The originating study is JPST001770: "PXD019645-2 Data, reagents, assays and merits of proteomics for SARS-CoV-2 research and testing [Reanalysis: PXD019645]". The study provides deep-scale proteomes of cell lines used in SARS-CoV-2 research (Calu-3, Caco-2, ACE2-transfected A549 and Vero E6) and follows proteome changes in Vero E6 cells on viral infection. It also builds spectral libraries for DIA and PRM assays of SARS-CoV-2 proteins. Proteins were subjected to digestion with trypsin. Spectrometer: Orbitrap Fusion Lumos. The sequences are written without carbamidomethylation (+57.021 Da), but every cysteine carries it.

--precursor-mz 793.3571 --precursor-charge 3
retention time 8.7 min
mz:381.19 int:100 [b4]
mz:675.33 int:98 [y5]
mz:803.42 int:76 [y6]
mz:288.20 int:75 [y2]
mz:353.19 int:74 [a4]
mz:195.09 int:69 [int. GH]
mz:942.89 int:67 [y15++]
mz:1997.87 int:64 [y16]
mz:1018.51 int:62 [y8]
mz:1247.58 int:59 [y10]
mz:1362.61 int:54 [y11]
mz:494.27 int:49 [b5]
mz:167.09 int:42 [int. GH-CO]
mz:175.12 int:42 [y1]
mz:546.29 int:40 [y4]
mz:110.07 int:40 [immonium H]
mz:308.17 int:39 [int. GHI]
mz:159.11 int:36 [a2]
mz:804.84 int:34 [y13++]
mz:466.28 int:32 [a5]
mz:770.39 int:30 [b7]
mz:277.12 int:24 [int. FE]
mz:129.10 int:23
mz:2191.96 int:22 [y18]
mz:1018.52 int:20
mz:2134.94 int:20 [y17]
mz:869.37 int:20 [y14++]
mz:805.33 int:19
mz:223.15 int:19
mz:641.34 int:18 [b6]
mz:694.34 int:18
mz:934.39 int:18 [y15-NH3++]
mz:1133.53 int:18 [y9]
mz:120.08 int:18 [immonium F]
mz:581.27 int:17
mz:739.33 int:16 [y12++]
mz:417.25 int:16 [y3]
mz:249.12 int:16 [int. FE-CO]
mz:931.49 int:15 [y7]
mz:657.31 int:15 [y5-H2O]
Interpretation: SVGHIFEMDDNDSQKEEEIR
Probability: 99%
Other possibilities: none
PTMs: none
Theoretical neutral mass: 2377.0492 Da
Error: +0.1 ppm
Matched intensity: 92%
Bond coverage: 18 of 19
Order not shown by the fragments: S1-V2